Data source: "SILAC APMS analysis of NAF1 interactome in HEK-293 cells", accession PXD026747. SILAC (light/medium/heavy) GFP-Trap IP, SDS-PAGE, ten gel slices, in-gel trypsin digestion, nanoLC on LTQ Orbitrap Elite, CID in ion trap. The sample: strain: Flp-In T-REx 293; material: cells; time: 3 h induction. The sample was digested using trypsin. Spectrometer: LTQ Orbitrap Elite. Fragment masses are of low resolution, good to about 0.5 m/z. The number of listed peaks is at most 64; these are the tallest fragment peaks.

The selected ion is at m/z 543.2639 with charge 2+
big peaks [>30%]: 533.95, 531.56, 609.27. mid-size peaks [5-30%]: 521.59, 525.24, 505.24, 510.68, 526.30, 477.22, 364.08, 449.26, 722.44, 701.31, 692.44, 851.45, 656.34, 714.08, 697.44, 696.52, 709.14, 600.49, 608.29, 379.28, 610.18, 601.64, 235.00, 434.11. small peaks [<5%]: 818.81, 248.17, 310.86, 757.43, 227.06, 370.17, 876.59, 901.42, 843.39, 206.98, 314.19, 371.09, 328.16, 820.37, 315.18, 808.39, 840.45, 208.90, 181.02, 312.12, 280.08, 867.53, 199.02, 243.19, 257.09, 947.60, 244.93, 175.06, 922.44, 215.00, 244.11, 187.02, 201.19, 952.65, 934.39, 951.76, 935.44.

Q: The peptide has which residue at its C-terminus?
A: Arginine (R)

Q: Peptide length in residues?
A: The peptide is 9 residues long.

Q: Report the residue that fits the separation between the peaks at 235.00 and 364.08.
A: The gap is 129.08, which matches glutamate (E), residue mass 129.04.

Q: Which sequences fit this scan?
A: YAEIPDESR[Label:13C(6)]
Estimated probability: 0.99

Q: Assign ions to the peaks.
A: 181.02 -> y1; 235.00 -> b2; 364.08 -> b3; 379.28 -> y3-18; 449.26 -> a4; 477.22 -> b4; 533.95 -> prec-18^2; 609.27 -> y5; 610.18 -> y5 isotope; 722.44 -> y6; 851.45 -> y7

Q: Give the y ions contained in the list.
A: y1, y5, y6 and y7.